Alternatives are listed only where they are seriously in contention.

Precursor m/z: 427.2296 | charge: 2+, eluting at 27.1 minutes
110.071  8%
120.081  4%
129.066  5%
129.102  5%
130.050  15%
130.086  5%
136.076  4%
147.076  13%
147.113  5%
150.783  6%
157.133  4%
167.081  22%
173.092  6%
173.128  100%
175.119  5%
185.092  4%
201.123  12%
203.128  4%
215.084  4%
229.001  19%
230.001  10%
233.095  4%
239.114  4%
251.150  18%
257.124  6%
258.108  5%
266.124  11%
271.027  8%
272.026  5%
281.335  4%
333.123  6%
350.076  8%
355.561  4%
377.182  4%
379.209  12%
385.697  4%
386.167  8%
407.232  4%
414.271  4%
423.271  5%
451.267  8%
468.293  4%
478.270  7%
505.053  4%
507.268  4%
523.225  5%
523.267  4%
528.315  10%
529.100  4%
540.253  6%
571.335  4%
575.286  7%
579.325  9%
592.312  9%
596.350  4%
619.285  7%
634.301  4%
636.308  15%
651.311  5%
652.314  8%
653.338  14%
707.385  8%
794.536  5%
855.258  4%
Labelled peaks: y1 at 147.076 | y4 at 540.253 | y5 at 653.338 | b2 at 201.123 | b4 at 451.267 | b5 at 579.325 | b6 at 707.385 | y1-H2O at 129.066 | y1-NH3 at 130.050 | y2-H2O at 257.124 | y2-NH3 at 258.108 | y3-NH3 at 386.167 | y4-NH3 at 523.225 | y5-NH3 at 636.308 | a2 at 173.128 | a4 at 423.271 | int LH at 251.150 | int HQ at 266.124 | int LHQ at 379.209 | int LHQQ at 507.268 | imm H at 110.071
Top candidate: SLLHQQQ
ID confidence: confident
PTMs: none
Molecular formula: C36H60N12O12
Calculated monoisotopic mass: 852.4454 Da
Precursor mass error: -0.8 ppm
Residues the ladder does not order: S1-L2

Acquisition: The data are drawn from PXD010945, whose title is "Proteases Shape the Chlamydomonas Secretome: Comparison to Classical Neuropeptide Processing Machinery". The biological source of the sample is Chlamydomonas reinhardtii. Experimental condition: material: soluble secretome of mating gametes; extract: SDS-PAGE gel slice, tryptic digest. Digestion protease: trypsin. Spectra from Orbitrap Fusion.